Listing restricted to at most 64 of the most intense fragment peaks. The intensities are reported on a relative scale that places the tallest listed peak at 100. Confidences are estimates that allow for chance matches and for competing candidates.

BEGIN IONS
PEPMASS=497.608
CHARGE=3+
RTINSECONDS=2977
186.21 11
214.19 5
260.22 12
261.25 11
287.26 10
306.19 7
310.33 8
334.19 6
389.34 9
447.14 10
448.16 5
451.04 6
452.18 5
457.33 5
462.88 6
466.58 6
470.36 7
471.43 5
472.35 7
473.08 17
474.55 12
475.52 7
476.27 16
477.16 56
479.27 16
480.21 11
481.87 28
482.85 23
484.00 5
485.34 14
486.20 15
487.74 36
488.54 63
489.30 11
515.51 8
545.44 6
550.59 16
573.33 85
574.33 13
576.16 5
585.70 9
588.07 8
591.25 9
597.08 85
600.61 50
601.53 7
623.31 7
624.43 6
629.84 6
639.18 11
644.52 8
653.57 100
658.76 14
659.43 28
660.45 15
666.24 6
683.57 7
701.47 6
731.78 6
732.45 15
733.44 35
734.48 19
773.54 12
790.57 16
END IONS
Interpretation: K(+57.02)IYTNLKPWDR
Estimated confidence: weak, 45%
Close rivals: (+57.02)-KIYTNLKPWDR (weak, 45%)
From protein: Acetyl-coenzyme A carboxylase carboxyl transferase subunit alpha (accA, A6QHN4); Taxon: Staphylococcus aureus
Matched peaks, taking the likeliest candidate: 653.57 -> y10^2+, 597.08 -> y9^2+, 573.33 -> y4, 476.27 -> y3, 790.57 -> b6, 658.76 -> b10^2+, 574.33 -> y4 M+1, 287.26 -> y4^2+, 310.33 -> y7^3+, 515.51 -> y8^2+, 701.47 -> y5, 545.44 -> b4-H2O

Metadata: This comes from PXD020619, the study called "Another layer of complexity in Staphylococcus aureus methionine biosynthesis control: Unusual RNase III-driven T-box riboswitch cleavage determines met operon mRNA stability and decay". Biological source: Staphylococcus aureus subsp. aureus str. Newman. The sample: strain: Newman; material: cells; medium: chemically defined medium without methionine; treatment: methionine addition after methionine deprivation; dose: 10 mM methionine; time: 240 min after methionine addition; method: Orbitrap Elite, label-free. Digestion of the proteins employed trypsin. The technique used to fragment the peptides was CID. Low-resolution MS/MS; allow 0.5 m/z on fragment masses.